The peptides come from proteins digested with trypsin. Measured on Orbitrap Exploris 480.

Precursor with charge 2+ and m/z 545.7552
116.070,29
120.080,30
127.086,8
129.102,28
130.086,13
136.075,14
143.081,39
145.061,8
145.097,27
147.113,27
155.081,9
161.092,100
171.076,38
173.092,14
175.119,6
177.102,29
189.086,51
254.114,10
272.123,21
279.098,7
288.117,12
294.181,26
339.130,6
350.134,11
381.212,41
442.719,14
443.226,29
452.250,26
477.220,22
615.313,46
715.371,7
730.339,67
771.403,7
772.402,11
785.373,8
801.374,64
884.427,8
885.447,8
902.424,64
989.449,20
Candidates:
1) TSTADYASFK | 99%
PTMs: none; Calculated monoisotopic mass: 1089.4979 Da; Precursor error: -1.8 ppm; Intensity explained: 75%; Backbone bonds with an ion: 9 of 9; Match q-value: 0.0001; Observed mass: 1089.496 Da
Ion assignments: {"a2": 161.092, "y6": 730.339, "y8": 902.424, "y7": 801.374, "b2": 189.086, "y5": 615.313, "y3": 381.212, "b2-H2O": 171.076, "imm F": 120.080, "y1-H2O": 129.102, "y1": 147.113, "int TA-CO": 145.097, "y4": 452.250, "y2": 294.181, "b3-H2O": 272.123, "y9": 989.449, "int TA": 173.092, "imm Y": 136.075, "y1-NH3": 130.086, "int TAD": 288.117, "int ADY": 350.134, "int TA-H2O": 155.081, "int DY": 279.098}